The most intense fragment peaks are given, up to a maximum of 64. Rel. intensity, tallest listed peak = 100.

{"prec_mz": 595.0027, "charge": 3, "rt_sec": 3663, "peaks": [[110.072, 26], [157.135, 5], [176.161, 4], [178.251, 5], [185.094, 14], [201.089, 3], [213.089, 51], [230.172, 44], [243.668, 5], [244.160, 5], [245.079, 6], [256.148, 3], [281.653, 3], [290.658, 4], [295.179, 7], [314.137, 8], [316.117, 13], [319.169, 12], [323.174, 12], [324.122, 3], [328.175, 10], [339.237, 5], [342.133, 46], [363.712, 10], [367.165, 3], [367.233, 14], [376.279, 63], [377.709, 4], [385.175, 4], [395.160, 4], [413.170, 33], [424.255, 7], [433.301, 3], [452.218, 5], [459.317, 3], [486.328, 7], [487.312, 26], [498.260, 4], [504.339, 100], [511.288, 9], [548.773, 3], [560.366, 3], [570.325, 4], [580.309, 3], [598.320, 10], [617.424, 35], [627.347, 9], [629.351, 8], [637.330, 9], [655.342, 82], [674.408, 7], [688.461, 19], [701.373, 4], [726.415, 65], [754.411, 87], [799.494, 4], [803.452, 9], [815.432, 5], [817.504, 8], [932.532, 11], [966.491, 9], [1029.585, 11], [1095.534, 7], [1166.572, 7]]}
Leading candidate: [TMT6plex]-HGSSGVPDEAIQK[TMT6plex]
Reliability: very strong
Mods: a TMT 6/10/11-plex tag on the N-terminus and a TMT 6/10/11-plex tag on K13
Theoretical neutral mass: 1781.9678 Da
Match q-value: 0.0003
Protein match: Fructose-1,6-bisphosphate aldolase, class II (Dhaf_4839, B8FZ82)
Residues: 208-220
Specificity: one end was not made by the enzyme
Residues the ladder does not order: none
Explained peaks: 504.339 [y2]; 754.411 [b6]; 655.342 [b5]; 726.415 [a6]; 376.279 [y1]; 213.089 [int(PD)]; 342.133 [int(PDE)]; 230.172 [tag ion]; 617.424 [y3]; 413.170 [int(PDEA)]; 110.072 [immonium H]; 487.312 [y2-NH3]; 688.461 [y4]; 185.094 [int(PD-CO)]; 367.233 [b1]; 316.117 [int(DEA)]; 319.169 [b5-H2O^2+]; 1029.585 [y7]; 932.532 [y6]; 328.175 [b5^2+]; 598.320 [b4]; 511.288 [b3]; 627.347 [a5]; 966.491 [b8]; 637.330 [b5-H2O]; 817.504 [y5]; 486.328 [y2-H2O]; 424.255 [b2]; 1166.572 [b10]; 1095.534 [b9]; 245.079 [int(DE)]; 244.160 [y2-NH3^2+]; 339.237 [a1]; 799.494 [y5-H2O]; 290.658 [b4-H2O^2+]; 377.709 [b6^2+]; 570.325 [a4]; 580.309 [b4-H2O]; 256.148 [b3^2+]; 324.122 [int(PDE-H2O)]; 201.089 [int(EA)]

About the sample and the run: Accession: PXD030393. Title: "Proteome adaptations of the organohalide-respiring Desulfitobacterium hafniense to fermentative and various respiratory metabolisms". The biological material was derived from Desulfitobacterium hafniense DCB-2. Sample details: strain: DCB-2; material: cells; extract: OFF-Gel peptide fraction; fraction: 05. The protease used was trypsin. Which instrument and fragmentation? Orbitrap Fusion Lumos and HCD.